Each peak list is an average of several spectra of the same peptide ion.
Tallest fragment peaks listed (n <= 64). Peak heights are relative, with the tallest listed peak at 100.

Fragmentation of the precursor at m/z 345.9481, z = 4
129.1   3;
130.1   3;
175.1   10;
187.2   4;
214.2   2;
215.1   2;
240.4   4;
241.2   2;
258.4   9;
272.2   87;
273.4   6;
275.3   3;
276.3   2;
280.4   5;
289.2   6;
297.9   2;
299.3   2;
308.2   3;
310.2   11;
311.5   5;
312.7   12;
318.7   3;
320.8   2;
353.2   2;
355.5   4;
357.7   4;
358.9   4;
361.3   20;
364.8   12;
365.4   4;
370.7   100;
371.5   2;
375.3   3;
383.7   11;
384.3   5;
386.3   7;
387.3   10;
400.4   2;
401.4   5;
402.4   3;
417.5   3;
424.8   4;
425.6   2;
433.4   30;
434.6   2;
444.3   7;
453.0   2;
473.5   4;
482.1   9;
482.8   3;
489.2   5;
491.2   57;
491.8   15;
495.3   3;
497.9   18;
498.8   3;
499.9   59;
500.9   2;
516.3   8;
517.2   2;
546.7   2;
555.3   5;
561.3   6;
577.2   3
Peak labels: y1 (175.1); y2 (272.2); y3 (400.4); y6^2+ (383.7); y7^2+ (433.4); y8^2+ (497.9); b3 (387.3); b4 (516.3); b8^2+ (491.2); b9^3+ (370.7); b4 isotope (517.2)
Candidate: RTEEVRPLQPR (99%)
Theoretical neutral mass: 1379.7633 Da | Share of listed intensity explained: 53% | Source protein: Uncharacterized protein YncE (yncE, P76116) | Residues: 134-144 | Order not fixed by the main ion series: R1-E3, R6-L8

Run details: Source species: Escherichia coli. The fragments were produced by CID. Expect fragment mass errors of up to 0.5 m/z.